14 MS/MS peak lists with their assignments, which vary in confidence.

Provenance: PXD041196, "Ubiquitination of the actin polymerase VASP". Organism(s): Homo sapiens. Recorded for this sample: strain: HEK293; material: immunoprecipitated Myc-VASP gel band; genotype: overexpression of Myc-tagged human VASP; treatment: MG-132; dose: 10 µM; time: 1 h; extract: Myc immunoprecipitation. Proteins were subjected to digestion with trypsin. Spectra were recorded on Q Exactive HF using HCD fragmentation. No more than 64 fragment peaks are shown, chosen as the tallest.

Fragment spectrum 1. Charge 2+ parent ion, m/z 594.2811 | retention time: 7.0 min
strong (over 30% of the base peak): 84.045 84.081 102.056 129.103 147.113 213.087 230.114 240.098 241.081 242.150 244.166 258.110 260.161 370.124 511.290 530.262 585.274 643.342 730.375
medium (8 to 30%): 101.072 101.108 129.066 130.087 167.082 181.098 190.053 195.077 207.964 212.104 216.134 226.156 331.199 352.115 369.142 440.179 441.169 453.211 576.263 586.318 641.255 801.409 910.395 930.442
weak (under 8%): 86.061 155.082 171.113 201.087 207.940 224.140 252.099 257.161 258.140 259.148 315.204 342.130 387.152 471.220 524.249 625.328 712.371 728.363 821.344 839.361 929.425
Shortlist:
* QEEASGGPTAP(ox)K [70%]
* QEEASGGP(ox)TAPK [5%]
Ion assignments for the leading candidate:
m/z 147.113: y1 +K
m/z 260.161: y2 +P(ox)
m/z 331.199: y3 +A
m/z 586.318: y6 +GPT
m/z 643.342: y7 +G
m/z 730.375: y8 +S
m/z 801.409: y9 +A
m/z 258.110: b2 +QE
m/z 387.152: b3 +E
m/z 129.103: y1-H2O
m/z 130.087: y1-NH3
m/z 242.150: y2-H2O
m/z 511.290: y5-H2O
m/z 625.328: y7-H2O
m/z 712.371: y8-H2O
m/z 240.098: b2-H2O
m/z 241.081: b2-NH3
m/z 369.142: b3-H2O
m/z 370.124: b3-NH3
m/z 440.179: b4-H2O
m/z 641.255: b7-H2O
m/z 839.361: b9-H2O
m/z 910.395: b10-H2O
m/z 101.072: a1
m/z 230.114: a2
m/z 585.274: precursor-H2O++
m/z 155.082: GP internal
m/z 201.087: EA internal
m/z 212.104: GGP internal
m/z 84.045: immonium E-H2O
m/z 84.081: immonium K-NH3
m/z 101.108: immonium K
m/z 102.056: immonium E

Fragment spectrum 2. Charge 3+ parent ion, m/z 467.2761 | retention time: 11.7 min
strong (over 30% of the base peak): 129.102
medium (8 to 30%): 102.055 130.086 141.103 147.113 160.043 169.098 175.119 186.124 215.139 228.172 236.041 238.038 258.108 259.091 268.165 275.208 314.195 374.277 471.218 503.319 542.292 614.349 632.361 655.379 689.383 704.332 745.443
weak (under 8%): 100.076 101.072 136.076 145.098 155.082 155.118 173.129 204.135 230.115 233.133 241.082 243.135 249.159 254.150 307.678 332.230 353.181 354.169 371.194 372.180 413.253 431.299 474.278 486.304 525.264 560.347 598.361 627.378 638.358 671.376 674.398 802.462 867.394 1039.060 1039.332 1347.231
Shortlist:
* (cam)-VKQELLEEVKK [45%]
* VK(cam)QELLEEVKK [15%]
* VKQE(cam)LLEEVKK [5%]
Ion assignments for the leading candidate:
m/z 147.113: y1 +K
m/z 275.208: y2 +K
m/z 374.277: y3 +V
m/z 503.319: y4 +E
m/z 632.361: y5 +E
m/z 745.443: y6 +L
m/z 413.253: b3 +(cam)-VKQ
m/z 542.292: b4 +E
m/z 655.379: b5 +L
m/z 130.086: y1-NH3
m/z 614.349: y5-H2O
m/z 307.678: y5-H2O++
m/z 268.165: b2-NH3
m/z 525.264: b4-NH3
m/z 129.102: a1
m/z 215.139: EL-CO internal
m/z 228.172: VK internal
m/z 230.115: QE-CO internal
m/z 241.082: EE-H2O internal
m/z 243.135: EL internal
m/z 258.108: QE internal
m/z 259.091: EE internal
m/z 353.181: QEL-H2O internal
m/z 371.194: QEL internal
m/z 101.072: immonium Q
m/z 102.055: immonium E

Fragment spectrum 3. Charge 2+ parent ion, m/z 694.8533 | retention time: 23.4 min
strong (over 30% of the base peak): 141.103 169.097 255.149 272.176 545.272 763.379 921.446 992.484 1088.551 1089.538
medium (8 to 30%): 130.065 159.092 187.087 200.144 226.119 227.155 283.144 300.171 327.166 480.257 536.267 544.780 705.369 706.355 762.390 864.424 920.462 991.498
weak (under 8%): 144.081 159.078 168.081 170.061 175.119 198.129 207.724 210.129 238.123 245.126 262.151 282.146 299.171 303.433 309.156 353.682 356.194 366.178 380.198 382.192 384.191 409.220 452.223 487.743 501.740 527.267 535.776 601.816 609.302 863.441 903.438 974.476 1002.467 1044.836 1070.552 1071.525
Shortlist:
* WLPAGTGPQ(deam)AFSR [98%]
Molecular formula: C64H93N17O18; Matched intensity: 70%; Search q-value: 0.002; From protein: Vasodilator-stimulated phosphoprotein (VASP, P50552); Protein positions: 23-35
Ion assignments:
m/z 175.119: y1 +R
m/z 262.151: y2 +S
m/z 409.220: y3 +F
m/z 480.257: y4 +A
m/z 609.302: y5 +Q(deam)
m/z 706.355: y6 +P
m/z 353.682: y6++
m/z 763.379: y7 +G
m/z 382.192: y7++
m/z 864.424: y8 +T
m/z 921.446: y9 +G
m/z 992.484: y10 +A
m/z 1089.538: y11 +P
m/z 545.272: y11++
m/z 601.816: y12++ +L
m/z 300.171: b2 +WL
m/z 245.126: y2-NH3
m/z 903.438: y9-H2O
m/z 452.223: y9-H2O++
m/z 974.476: y10-H2O
m/z 487.743: y10-H2O++
m/z 1071.525: y11-H2O
m/z 536.267: y11-H2O++
m/z 762.390: b8-H2O
m/z 272.176: a2
m/z 141.103: PA-CO internal
m/z 159.078: GT internal
m/z 169.097: PA internal
m/z 226.119: PAG internal
m/z 327.166: PAGT internal
m/z 384.191: PAGTG internal
m/z 159.092: immonium W

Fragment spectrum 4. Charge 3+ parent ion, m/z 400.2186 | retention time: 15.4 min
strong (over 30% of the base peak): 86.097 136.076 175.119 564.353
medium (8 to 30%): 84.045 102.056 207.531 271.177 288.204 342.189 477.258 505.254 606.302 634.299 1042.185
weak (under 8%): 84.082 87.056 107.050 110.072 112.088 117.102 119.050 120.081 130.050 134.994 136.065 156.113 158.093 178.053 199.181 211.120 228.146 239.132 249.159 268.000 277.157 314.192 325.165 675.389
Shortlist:
* ARNYEYLIR isolated at M+1 [99%]
Molecular formula: C54H84N16O15; Matched intensity: 83%; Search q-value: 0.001; From protein: Ribosome quality control complex subunit TCF25 (TCF25, Q9BQ70); Protein positions: 393-401
Ion assignments:
m/z 175.119: y1 +R
m/z 288.204: y2 +I
m/z 564.353: y4 +YL
m/z 228.146: b2 +AR
m/z 342.189: b3 +N
m/z 505.254: b4 +Y
m/z 634.299: b5 +E
m/z 158.093: y1-NH3
m/z 271.177: y2-NH3
m/z 675.389: y5-H2O
m/z 211.120: b2-NH3
m/z 325.165: b3-NH3
m/z 314.192: a3
m/z 477.258: a4
m/z 606.302: a5
m/z 249.159: YL-CO internal
m/z 277.157: YL internal
m/z 84.045: immonium E-H2O
m/z 86.097: immonium L/I
m/z 87.056: immonium N
m/z 102.056: immonium E
m/z 112.088: immonium R-NH3
m/z 136.076: immonium Y

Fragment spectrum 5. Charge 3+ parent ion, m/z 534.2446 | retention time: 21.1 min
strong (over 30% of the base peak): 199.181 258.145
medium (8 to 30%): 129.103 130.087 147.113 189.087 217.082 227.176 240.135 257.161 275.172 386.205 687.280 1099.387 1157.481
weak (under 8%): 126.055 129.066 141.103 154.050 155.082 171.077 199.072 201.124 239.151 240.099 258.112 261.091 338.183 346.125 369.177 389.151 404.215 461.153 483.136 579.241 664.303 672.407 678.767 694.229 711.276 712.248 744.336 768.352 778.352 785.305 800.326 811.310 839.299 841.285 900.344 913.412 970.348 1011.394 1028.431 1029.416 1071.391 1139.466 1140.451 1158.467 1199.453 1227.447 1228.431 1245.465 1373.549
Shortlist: no peptide assigned

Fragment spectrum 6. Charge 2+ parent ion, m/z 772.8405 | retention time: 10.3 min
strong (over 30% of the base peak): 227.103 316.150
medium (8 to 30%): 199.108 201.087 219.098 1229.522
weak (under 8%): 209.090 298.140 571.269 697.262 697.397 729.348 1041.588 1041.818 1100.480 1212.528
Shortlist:
* TPKDESANQEEPEA [90%]
Molecular formula: C62H97N17O29; Matched intensity: 92%; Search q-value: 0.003; From protein: Vasodilator-stimulated phosphoprotein (VASP, P50552); Protein positions: 284-297; Peptide ends: one end was not made by the enzyme
Ion assignments:
m/z 219.098: y2 +EA
m/z 316.150: y3 +P
m/z 199.108: b2 +TP
m/z 571.269: b5 +KDE
m/z 729.348: b7 +SA
m/z 1100.480: b10 +NQE
m/z 1229.522: b11 +E
m/z 201.087: y2-H2O
m/z 298.140: y3-H2O
m/z 209.090: EP-H2O internal
m/z 227.103: EP internal

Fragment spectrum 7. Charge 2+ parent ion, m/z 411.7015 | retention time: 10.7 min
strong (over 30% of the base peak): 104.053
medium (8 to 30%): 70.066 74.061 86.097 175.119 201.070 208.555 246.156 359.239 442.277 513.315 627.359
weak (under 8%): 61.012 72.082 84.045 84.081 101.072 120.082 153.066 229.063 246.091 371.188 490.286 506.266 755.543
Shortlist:
* MNAM(ox)LAR [95%]
Molecular formula: C32H59N11O10S2; Matched intensity: 66%; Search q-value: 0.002; From protein: Vasodilator-stimulated phosphoprotein (VASP, P50552); Protein positions: 267-273; Peptide ends: one end was not made by the enzyme
Ion assignments:
m/z 175.119: y1 +R
m/z 246.156: y2 +A
m/z 359.239: y3 +L
m/z 506.266: y4 +M(ox)
m/z 246.091: b2 +MN
m/z 442.277: y4-CH4SO
m/z 513.315: y5-CH4SO
m/z 627.359: y6-CH4SO
m/z 229.063: b2-NH3
m/z 86.097: immonium L/I
m/z 104.053: immonium M

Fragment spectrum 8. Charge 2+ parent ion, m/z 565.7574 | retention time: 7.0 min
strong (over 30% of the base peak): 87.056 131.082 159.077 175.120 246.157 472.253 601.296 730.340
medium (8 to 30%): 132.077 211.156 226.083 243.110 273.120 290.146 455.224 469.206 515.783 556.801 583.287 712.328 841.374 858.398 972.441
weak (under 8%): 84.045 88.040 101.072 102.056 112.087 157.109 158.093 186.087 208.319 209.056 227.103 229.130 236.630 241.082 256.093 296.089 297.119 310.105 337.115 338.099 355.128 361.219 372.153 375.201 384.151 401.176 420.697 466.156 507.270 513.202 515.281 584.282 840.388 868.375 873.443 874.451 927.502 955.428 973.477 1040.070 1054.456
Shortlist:
* SANQEEPEAR [99%]
Molecular formula: C44H71N15O20; Matched intensity: 76%; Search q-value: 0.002; From protein: Vasodilator-stimulated phosphoprotein (VASP, P50552); Protein positions: 289-298; Peptide ends: one end was not made by the enzyme
Ion assignments:
m/z 175.120: y1 +R
m/z 246.157: y2 +A
m/z 375.201: y3 +E
m/z 472.253: y4 +P
m/z 601.296: y5 +E
m/z 730.340: y6 +E
m/z 858.398: y7 +Q
m/z 972.441: y8 +N
m/z 159.077: b2 +SA
m/z 273.120: b3 +N
m/z 401.176: b4 +Q
m/z 157.109: y1-H2O
m/z 158.093: y1-NH3
m/z 229.130: y2-NH3
m/z 455.224: y4-NH3
m/z 583.287: y5-H2O
m/z 712.328: y6-H2O
m/z 840.388: y7-H2O
m/z 841.374: y7-NH3
m/z 420.697: y7-H2O++
m/z 256.093: b3-NH3
m/z 384.151: b4-NH3
m/z 513.202: b5-NH3
m/z 131.082: a2
m/z 186.087: AN internal
m/z 227.103: EP internal
m/z 243.110: NQ internal
m/z 372.153: NQE internal
m/z 84.045: immonium E-H2O
m/z 87.056: immonium N
m/z 101.072: immonium Q
m/z 102.056: immonium E
m/z 112.087: immonium R-NH3

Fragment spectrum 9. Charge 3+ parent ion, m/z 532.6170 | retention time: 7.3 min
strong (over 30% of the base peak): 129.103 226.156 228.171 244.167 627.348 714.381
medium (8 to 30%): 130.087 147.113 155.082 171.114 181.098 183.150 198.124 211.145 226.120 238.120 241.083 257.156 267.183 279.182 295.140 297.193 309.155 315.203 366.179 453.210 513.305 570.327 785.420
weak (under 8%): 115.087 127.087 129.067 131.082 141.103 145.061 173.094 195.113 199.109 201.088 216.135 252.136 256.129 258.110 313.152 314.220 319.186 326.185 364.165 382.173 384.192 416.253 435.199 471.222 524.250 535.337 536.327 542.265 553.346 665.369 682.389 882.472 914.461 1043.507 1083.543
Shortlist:
* KVS(-h2o)KQEEASGGPTAPK [90%]
Molecular formula: C68H114N20O24; Matched intensity: 77%; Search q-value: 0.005; From protein: Vasodilator-stimulated phosphoprotein (VASP, P50552); Protein positions: 237-252
Ion assignments:
m/z 147.113: y1 +K
m/z 244.167: y2 +P
m/z 315.203: y3 +A
m/z 416.253: y4 +T
m/z 513.305: y5 +P
m/z 257.156: y5++
m/z 570.327: y6 +G
m/z 627.348: y7 +G
m/z 714.381: y8 +S
m/z 785.420: y9 +A
m/z 914.461: y10 +E
m/z 1043.507: y11 +E
m/z 228.171: b2 +KV
m/z 297.193: b3 +S(-h2o)
m/z 553.346: b5 +KQ
m/z 682.389: b6 +E
m/z 882.472: b8 +EA
m/z 1083.543: b11 +SGG
m/z 129.103: y1-H2O
m/z 130.087: y1-NH3
m/z 226.156: y2-H2O
m/z 211.145: b2-NH3
m/z 279.182: b3-H2O
m/z 535.337: b5-H2O
m/z 665.369: b6-NH3
m/z 127.087: GP-CO internal
m/z 145.061: SG internal
m/z 155.082: GP internal
m/z 171.114: PT-CO internal
m/z 173.094: TA internal
m/z 181.098: PT-H2O internal
m/z 198.124: S(-h2o)K internal
m/z 199.109: PT internal
m/z 201.088: EA internal
m/z 238.120: GPT-H2O internal
m/z 256.129: GPT internal
m/z 258.110: QE internal
m/z 313.152: GGPT internal
m/z 326.185: S(-h2o)KQ internal

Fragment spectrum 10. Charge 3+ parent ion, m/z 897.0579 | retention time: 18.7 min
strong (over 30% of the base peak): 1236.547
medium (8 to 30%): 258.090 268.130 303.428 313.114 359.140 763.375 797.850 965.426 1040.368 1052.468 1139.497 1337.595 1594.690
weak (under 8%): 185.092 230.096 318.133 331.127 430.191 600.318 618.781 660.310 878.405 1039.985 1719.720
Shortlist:
* SSSSVTTSETQPC(cam)TPSSSDYSD(-h2o)LQR [20%]
* SSSSVTTSETQPC(cam)TPSSSDYS(-h2o)DLQR [15%]
Ion assignments for the leading candidate:
m/z 600.318: y5
m/z 763.375: y6 +Y
m/z 878.405: y7 +D
m/z 965.426: y8 +S
m/z 1052.468: y9 +S
m/z 1139.497: y10 +S
m/z 1236.547: y11 +P
m/z 618.781: y11++
m/z 1337.595: y12 +T
m/z 1594.690: y14 +PC(cam)
m/z 797.850: y14++
m/z 331.127: b4-H2O
m/z 430.191: b5-H2O
m/z 185.092: PS internal
m/z 230.096: PC(cam)-CO internal
m/z 258.090: PC(cam) internal
m/z 318.133: TSE internal
m/z 359.140: PC(cam)T internal

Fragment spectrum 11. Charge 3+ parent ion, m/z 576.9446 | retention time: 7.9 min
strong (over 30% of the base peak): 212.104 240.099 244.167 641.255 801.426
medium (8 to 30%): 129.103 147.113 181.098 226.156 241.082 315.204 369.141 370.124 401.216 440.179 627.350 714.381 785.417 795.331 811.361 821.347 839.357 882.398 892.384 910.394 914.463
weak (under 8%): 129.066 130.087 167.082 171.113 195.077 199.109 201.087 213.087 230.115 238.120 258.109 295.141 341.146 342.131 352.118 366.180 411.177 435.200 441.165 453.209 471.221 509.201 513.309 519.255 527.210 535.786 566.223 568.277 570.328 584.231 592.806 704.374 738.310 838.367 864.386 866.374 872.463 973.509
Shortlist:
* QEEASGGPTAPK(cam)AESGR [85%]
Molecular formula: C69H113N23O29; Matched intensity: 44%; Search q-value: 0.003; From protein: Vasodilator-stimulated phosphoprotein (VASP, P50552); Protein positions: 241-257
Ion assignments:
m/z 519.255: y5
m/z 704.374: y6 +K(cam)
m/z 801.426: y7 +P
m/z 401.216: y7++
m/z 872.463: y8 +A
m/z 973.509: y9 +T
m/z 535.786: y10++ +P
m/z 592.806: y12++ +GG
m/z 258.109: b2 +QE
m/z 240.099: b2-H2O
m/z 241.082: b2-NH3
m/z 369.141: b3-H2O
m/z 370.124: b3-NH3
m/z 440.179: b4-H2O
m/z 441.165: b4-NH3
m/z 527.210: b5-H2O
m/z 584.231: b6-H2O
m/z 641.255: b7-H2O
m/z 738.310: b8-H2O
m/z 839.357: b9-H2O
m/z 910.394: b10-H2O
m/z 230.115: a2
m/z 212.104: GGP internal

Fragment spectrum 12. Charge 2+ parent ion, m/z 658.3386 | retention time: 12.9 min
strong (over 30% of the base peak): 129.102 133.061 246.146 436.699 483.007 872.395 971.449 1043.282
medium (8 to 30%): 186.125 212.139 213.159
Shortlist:
* KM(ox)QPDQQVVIN [70%]
* KMQP(ox)DQQVVIN [20%]
From protein: Vasodilator-stimulated phosphoprotein (VASP, P50552); Protein positions: 53-63
Ion assignments for the leading candidate:
m/z 133.061: y1 +N
m/z 246.146: y2 +I
m/z 872.395: b7
m/z 436.699: b7++
m/z 971.449: b8 +V
m/z 212.139: b2-CH4SO
m/z 213.159: VI internal

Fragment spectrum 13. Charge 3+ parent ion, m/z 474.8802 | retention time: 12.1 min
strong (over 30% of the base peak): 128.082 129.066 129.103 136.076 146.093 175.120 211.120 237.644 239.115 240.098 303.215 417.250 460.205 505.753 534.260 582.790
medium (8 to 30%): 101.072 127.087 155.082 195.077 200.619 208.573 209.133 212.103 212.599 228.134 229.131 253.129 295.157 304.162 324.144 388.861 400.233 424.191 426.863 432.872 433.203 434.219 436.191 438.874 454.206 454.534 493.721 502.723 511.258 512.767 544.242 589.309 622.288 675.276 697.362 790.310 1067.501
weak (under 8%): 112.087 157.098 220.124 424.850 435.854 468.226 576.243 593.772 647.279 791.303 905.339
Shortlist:
* ATVM(ox)LYDDGNKR, carrying an aluminium ion in place of three protons (+23.958 Da) at an undetermined site [90%]
From protein: Vasodilator-stimulated phosphoprotein (VASP, P50552); Protein positions: 11-22
Ion assignments:
m/z 175.120: y1 +R
m/z 303.215: y2 +K
m/z 209.133: y3++ +N
m/z 237.644: y4++ +G
m/z 589.309: y5 +D
m/z 295.157: y5++
m/z 502.723: y8++ +LYD(al)
m/z 576.243: y9++ +M(ox)
m/z 400.233: y3-NH3
m/z 200.619: y3-NH3++
m/z 229.131: y4-NH3++
m/z 493.721: y8-H2O++
m/z 544.242: y9-CH4SO++
m/z 155.082: b2-H2O
m/z 424.191: M(ox)LY internal
m/z 112.087: immonium R-NH3
m/z 136.076: immonium Y

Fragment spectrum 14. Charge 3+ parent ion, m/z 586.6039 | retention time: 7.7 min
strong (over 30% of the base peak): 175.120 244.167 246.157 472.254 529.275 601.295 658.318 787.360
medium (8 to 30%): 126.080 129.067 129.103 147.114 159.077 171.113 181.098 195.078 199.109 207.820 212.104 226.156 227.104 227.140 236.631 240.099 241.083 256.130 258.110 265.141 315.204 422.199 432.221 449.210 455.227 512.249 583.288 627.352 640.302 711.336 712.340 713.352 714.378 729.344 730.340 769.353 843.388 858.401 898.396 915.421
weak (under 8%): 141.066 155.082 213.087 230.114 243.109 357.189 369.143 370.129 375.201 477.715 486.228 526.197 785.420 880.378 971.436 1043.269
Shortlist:
* TPKDESANQE(cam)EPEAR [65%]
* TPKDESANQEE(cam)PEAR [5%]
Ion assignments for the leading candidate:
m/z 175.120: y1 +R
m/z 246.157: y2 +A
m/z 375.201: y3 +E
m/z 472.254: y4 +P
m/z 236.631: y4++
m/z 601.295: y5 +E
m/z 787.360: y6 +E(cam)
m/z 915.421: y7 +Q
m/z 199.109: b2 +TP
m/z 729.344: b7
m/z 843.388: b8 +N
m/z 422.199: b8++
m/z 971.436: b9 +Q
m/z 486.228: b9++
m/z 357.189: y3-H2O
m/z 455.227: y4-NH3
m/z 583.288: y5-H2O
m/z 769.353: y6-H2O
m/z 898.396: y7-NH3
m/z 449.210: y7-H2O++
m/z 181.098: b2-H2O
m/z 640.302: b6-H2O
m/z 711.336: b7-H2O
m/z 477.715: b9-NH3++
m/z 171.113: a2
m/z 141.066: SA-H2O internal
m/z 159.077: SA internal
m/z 226.156: PK internal
m/z 227.104: EP internal
m/z 243.109: NQ internal